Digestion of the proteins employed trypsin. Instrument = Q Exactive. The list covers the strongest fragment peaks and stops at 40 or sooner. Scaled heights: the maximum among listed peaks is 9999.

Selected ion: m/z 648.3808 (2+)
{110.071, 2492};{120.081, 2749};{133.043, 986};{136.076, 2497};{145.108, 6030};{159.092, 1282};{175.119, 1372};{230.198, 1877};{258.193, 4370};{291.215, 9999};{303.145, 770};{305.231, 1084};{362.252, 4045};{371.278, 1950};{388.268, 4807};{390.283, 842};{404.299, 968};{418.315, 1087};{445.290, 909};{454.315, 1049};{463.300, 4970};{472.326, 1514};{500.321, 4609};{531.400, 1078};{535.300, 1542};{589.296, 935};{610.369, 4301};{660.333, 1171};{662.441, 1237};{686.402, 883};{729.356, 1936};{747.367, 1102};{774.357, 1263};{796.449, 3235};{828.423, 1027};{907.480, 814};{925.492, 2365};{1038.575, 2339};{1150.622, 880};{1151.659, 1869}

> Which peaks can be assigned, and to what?
291.215 [y(1)] | 362.252 [y(2)] | 463.300 [y(3)] | 610.369 [y(4)] | 796.449 [y(5)] | 925.492 [y(6)] | 1038.575 [y(7)] | 258.193 [b(1)] | 371.278 [b(2)] | 500.321 [b(3)] | 686.402 [b(4)] | 445.290 [y(3)-H2O] | 907.480 [y(6)-H2O] | 230.198 [a(1)] | 472.326 [a(3)] | 120.081 [imm. F] | 159.092 [imm. W] | 145.108 [whole tag]

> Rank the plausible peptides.
(itraq4)-IIEWFTAK(itraq4), probability 0.99

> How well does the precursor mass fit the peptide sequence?
Calc. m/z 648.3837, error -4.5 ppm.

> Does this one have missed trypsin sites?
Missed cleavages: none.